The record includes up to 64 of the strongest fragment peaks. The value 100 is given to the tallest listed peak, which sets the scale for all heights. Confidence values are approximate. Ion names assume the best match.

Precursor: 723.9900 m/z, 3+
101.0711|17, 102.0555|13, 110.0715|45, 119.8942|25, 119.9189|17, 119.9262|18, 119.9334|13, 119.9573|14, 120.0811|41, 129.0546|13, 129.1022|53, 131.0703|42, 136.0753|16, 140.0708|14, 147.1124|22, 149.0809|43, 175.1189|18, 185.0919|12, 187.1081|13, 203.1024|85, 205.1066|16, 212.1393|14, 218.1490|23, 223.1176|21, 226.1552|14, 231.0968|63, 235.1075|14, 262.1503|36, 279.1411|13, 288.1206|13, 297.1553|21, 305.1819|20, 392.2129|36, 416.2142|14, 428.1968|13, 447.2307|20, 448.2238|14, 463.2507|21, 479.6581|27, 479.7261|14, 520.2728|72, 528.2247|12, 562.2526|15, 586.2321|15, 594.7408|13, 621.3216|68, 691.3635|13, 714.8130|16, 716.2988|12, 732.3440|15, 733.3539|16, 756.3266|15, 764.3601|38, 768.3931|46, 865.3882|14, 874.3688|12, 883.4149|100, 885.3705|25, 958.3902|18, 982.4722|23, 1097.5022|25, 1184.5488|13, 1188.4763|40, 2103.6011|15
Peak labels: y1 147.11 | y2 218.15 | y3 305.18 | y4 392.21 | y5 463.25 | y6 520.27 | y7 621.32 | y8 768.39 | y9 883.41 | y10 982.47 | y11 1097.50 | y12 1184.55 | b2 231.10 | b3 288.12 | b9 885.37 | b12 1188.48 | b12++ 594.74 | y1-H2O 129.10 | b11-H2O++ 528.22 | b12-NH3++ 586.23 | a2 203.10 | imm(E) 102.06 | imm(H) 110.07 | imm(F) 120.08
Peptide: TEGTAHSSNTSDVDFTGASSAK - very high
Mods: none; Calculated mass: 2168.9458 Da; Precursor error: +1.1 ppm; Intensity explained: 55%; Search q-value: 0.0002; Organism: Homo sapiens; Stretches of unproven order: T1-E2, T4-N9

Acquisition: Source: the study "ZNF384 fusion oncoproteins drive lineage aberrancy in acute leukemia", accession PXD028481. The analysed material came from Homo sapiens. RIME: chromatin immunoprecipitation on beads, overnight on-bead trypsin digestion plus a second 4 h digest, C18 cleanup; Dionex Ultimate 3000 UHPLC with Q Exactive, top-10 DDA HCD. Proteolysis: trypsin. Peptides were fragmented with HCD and the spectra were recorded on Q Exactive.